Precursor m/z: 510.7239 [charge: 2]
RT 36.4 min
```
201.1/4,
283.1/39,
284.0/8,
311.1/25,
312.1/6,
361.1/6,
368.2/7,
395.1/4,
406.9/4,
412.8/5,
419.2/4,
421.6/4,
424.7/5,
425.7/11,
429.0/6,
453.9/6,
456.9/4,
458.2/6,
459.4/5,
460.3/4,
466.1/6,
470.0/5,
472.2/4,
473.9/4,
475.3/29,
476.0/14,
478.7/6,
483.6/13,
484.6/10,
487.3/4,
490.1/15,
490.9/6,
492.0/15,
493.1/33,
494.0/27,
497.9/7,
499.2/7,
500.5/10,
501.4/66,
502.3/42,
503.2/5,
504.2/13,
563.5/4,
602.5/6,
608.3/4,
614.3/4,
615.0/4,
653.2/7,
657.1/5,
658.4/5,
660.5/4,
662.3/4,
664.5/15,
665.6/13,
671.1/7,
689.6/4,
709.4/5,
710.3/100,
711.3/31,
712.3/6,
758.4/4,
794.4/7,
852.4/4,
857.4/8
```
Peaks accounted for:
361.1  y3
490.1  y4
653.2  y5
710.3  y6
857.4  y7
311.1  b2
368.2  b3
472.2  y4-18
283.1  a2
501.4  parent-18^2+
490.9  y4 isotope
711.3  y6 isotope
Hits:
* YFGYEGER [almost certain, 98%]
Elemental formula: C47H61N11O15
Calculated mass: 1019.4349 Da
Mass error: -1.6 ppm

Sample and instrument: Proteolysis was carried out with trypsin. Tandem mass spectra were obtained by CID. Fragment masses are of low resolution, good to about 0.5 m/z.